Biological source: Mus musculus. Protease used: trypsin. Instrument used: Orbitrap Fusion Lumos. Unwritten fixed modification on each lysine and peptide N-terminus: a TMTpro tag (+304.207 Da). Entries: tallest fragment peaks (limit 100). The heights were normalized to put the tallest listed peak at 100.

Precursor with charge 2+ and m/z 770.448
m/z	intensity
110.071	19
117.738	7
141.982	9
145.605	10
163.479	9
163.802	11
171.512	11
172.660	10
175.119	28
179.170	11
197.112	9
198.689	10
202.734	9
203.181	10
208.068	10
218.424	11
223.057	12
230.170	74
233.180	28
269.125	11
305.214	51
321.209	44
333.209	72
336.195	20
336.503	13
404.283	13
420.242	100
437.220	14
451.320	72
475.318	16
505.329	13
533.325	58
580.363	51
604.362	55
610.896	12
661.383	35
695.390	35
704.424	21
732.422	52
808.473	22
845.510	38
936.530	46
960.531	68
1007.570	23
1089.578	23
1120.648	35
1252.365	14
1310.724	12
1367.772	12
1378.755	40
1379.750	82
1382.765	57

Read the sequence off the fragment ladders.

Precursor record: m/z 770.448 | charge 2+ | neutral mass 1538.881 Da.

Reading the y ions from the C-terminus, with water plus a proton (19.018) as the start:
y1 451.320: +432.302 = K(+304.21)
y2 580.363: +129.043 = E
y3 695.390: +115.027 = D
y4 808.473: +113.083 = L/I
y ion 936.530: +128.057 = perhaps Q, or A + G (order unknown)
y ion 1007.570: +71.040 = A
y ion 1120.648: +113.078 = L/I
MH+ minus the last y ion: 419.24 = D with the terminal +304.21

b series | from N-terminus | start H+ (1.007):
b1 420.242: +419.235 = D with the terminal +304.21
b2 533.325: +113.083 = L/I
b3 604.362: +71.037 = A
b4 661.383: +57.021 = G
b5 732.422: +71.039 = A
b6 845.510: +113.088 = L/I
b7 960.531: +115.021 = D
b8 1089.578: +129.047 = E
The whole peptide (MH+ - H2O) lies 432.30 above the last b ion, matching K(+304.21)

The match is DLAGALDEK (calculated mass 1538.880 Da). Telling L from I takes more than these masses.

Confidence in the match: 99%
Matched peaks: intact tag = 305.21; b1 = 420.24; y1 = 451.32; a2 = 505.33; b2 = 533.33; y2 = 580.36; b3 = 604.36; b4 = 661.38; y3 = 695.39; a5 = 704.42; b5 = 732.42; y4 = 808.47; b6 = 845.51; y6 = 936.53; b7 = 960.53; y7 = 1007.57; b8 = 1089.58; y8 = 1120.65